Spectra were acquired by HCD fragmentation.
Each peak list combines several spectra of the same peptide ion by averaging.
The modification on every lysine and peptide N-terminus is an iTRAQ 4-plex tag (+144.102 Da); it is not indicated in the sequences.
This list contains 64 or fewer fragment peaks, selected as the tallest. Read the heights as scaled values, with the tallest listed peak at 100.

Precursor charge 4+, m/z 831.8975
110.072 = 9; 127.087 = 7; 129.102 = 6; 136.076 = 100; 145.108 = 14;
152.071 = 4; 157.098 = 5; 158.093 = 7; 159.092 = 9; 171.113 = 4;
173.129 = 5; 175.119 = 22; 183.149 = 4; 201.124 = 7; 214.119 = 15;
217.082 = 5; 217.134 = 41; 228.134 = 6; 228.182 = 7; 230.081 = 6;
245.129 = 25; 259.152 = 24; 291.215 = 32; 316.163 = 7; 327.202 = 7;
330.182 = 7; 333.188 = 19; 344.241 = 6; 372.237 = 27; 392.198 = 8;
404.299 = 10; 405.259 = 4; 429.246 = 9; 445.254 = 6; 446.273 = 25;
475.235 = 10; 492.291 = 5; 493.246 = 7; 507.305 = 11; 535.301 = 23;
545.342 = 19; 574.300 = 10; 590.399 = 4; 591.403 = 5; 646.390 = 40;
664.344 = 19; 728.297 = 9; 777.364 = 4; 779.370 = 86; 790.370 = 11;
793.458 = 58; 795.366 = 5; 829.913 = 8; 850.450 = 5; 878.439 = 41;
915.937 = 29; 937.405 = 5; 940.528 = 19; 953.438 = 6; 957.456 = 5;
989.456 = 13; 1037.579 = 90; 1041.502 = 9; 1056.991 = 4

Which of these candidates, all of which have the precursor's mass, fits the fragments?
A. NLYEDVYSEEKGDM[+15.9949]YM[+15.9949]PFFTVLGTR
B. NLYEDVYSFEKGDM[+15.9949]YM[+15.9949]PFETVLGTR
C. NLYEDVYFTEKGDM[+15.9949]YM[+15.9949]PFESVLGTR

The answer is A, NLYEDVYSEEKGDM[+15.9949]YM[+15.9949]PFFTVLGTR.

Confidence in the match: 0.99
Peak assignments: 136.08 is immonium Y, 145.11 is cleaved tag, 158.09 is y1-NH3, 171.11 is int LG, 173.13 is int TV-CO, 175.12 is y1, 201.12 is int TV, 217.08 is int SE, 217.13 is int PF-CO, 245.13 is int PF, 259.15 is b1, 316.16 is y3-NH3, 333.19 is y3, 344.24 is a2, 372.24 is b2, 392.20 is int PFF, 429.25 is y4-NH3, 445.25 is int KGD, 446.27 is y4, 493.25 is int PFFT, 507.31 is a3, 535.30 is b3, 545.34 is y5, 574.30 is int EKGD, 646.39 is y6, 664.34 is b4, 779.37 is b5, 793.46 is y7, 829.91 is b11(2+), 850.45 is a6, 878.44 is b6, 915.94 is b13(2+), 940.53 is y8, 989.46 is b14(2+), 1037.58 is y9, 1041.50 is b7